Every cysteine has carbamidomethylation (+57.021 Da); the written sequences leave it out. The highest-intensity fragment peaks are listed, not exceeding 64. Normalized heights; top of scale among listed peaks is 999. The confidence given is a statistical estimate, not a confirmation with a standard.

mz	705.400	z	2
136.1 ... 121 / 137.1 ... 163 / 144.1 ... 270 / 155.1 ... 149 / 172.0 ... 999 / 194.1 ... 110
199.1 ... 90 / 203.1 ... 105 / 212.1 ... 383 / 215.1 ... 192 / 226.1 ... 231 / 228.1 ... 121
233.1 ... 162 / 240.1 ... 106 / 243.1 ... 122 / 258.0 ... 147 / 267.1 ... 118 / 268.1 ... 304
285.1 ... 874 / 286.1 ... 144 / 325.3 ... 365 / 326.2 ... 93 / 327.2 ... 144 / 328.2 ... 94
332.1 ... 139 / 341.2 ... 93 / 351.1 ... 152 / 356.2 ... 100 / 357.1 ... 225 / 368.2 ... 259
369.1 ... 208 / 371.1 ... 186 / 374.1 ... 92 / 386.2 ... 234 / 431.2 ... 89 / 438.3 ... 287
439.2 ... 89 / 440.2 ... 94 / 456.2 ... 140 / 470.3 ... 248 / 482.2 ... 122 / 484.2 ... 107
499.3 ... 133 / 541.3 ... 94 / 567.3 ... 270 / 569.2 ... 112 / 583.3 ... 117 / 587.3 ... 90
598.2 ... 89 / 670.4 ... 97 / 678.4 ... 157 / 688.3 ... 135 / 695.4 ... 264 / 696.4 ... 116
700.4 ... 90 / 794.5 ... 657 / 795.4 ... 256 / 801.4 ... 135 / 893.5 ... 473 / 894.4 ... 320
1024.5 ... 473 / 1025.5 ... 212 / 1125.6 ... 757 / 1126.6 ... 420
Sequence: NGLTMVVQELLGK[Label:13C(6)15N(2)], probability 99%
Molecular formula: C55[13C]6H108N14[15N]2O19S | Explained intensity: 65% | Order not fixed by the main ion series: N1-G2, G12-K13
Labelled peaks: {"212.1": "y2", "325.3": "y3", "438.3": "y4", "567.3": "y5", "695.4": "y6", "794.5": "y7", "893.5": "y8", "1024.5": "y9", "1125.6": "y10", "172.0": "b2", "285.1": "b3", "386.2": "b4", "137.1": "y1-H2O", "194.1": "y2-H2O", "678.4": "y6-NH3", "267.1": "b3-H2O", "268.1": "b3-NH3", "368.2": "b4-H2O", "499.3": "b5-H2O", "598.2": "b6-H2O", "144.1": "a2", "155.1": "y1 or b2-NH3", "439.2": "y4 iso1", "795.4": "y7 iso1", "894.4": "y8 iso1", "1025.5": "y9 iso1", "1126.6": "y10 iso1"}

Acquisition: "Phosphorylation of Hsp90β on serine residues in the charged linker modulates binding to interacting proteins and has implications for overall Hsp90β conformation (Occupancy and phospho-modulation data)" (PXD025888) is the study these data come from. Sample organism: Homo sapiens. Spectrometer: Orbitrap Fusion. Fragment masses are of low resolution, good to about 0.5 m/z.